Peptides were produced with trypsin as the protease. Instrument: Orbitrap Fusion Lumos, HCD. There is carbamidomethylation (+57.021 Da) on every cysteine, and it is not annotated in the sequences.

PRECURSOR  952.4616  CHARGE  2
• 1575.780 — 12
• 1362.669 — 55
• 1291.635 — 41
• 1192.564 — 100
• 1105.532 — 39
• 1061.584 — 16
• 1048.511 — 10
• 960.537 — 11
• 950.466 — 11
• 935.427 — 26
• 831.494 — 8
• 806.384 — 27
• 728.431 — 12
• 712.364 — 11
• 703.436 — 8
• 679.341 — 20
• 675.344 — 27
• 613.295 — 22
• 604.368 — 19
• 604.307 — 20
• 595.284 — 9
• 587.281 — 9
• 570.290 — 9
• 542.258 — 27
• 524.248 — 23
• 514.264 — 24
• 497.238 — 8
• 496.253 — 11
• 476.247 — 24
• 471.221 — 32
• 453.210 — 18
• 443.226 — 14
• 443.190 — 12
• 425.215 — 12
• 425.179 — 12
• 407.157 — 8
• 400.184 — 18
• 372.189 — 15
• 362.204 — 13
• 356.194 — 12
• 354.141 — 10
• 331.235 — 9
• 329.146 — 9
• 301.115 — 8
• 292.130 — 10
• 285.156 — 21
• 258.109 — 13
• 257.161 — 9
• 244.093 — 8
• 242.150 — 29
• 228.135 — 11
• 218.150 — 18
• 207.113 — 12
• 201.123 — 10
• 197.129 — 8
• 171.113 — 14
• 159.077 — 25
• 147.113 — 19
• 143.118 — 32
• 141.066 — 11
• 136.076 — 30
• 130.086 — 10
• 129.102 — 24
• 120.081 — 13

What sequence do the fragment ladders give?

Precursor (2+) at m/z 952.4616: neutral mass 1902.909 Da.

y ladder from the C-terminus, baseline water + proton = 19.018:
y1 147.113: +128.095 = K
y3 362.204: +215.091 = tentatively N + T, or Q + S, order unknown
y4 476.247: +114.043 = N
y5 604.307: +128.060 = Q
y6 675.344: +71.037 = A
y7 806.384: +131.040 = M
y8 935.427: +129.043 = E
y9 1048.511: +113.084 = L/I
y10 1105.532: +57.021 = G
y11 1192.564: +87.032 = S
y12 1291.635: +99.071 = V
y13 1362.669: +71.034 = A
y? 1575.780: +213.111 = tentatively G + R, or N + V, order unknown
Remainder from the last y ion to MH+: 328.14 = residues not identified by this step

Take a proton (1.007) as the start and read the b series from the N-terminus:
b? 258.109: +257.102 = tentatively A + W, or C(+57.02) + P, or E + Q, order unknown
b? 329.146: +71.037 = A
b? 443.190: +114.044 = possibly N, or G + G
b? 542.258: +99.068 = V
b? 613.295: +71.037 = A
b? 712.364: +99.069 = V

From these steps alone: [257.102 Da]A[114.044 Da]VAVSGLEMAQN[215.091 Da]K. L stands for leucine or isoleucine, which have the same mass.

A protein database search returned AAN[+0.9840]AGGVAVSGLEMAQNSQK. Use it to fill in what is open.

257.102: AAN[+0.9840], 257.101 by calculation
114.044: GG, 114.043 by calculation
215.091: SQ, 215.091 by calculation
Calculated mass 1902.911 Da; observed 1902.909 Da.

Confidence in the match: 95%
Fragment assignments: y1-H2O+ 129.102; y1-NH3+ 130.086; internal VA-CO 143.118; y1+ 147.113; internal VA 171.113; internal GVA 228.135; internal N[+0.9840]AG 244.093; y2-H2O+ 257.161; b3+ 258.109; internal AGGV 285.156; internal N[+0.9840]AGG 301.115; b4+ 329.146; y3+ 362.204; b6-H2O+ 425.179; b6+ 443.190; y4+ 476.247; a7+ 514.264; b7-H2O+ 524.248; b7+ 542.258; y5-NH3+ 587.281; b8-H2O+ 595.284; y5+ 604.307; b8+ 613.295; y6+ 675.344; b9+ 712.364; y7+ 806.384; y8+ 935.427; y9+ 1048.511; y10+ 1105.532; y11+ 1192.564; y12+ 1291.635; y13+ 1362.669; y16+ 1575.780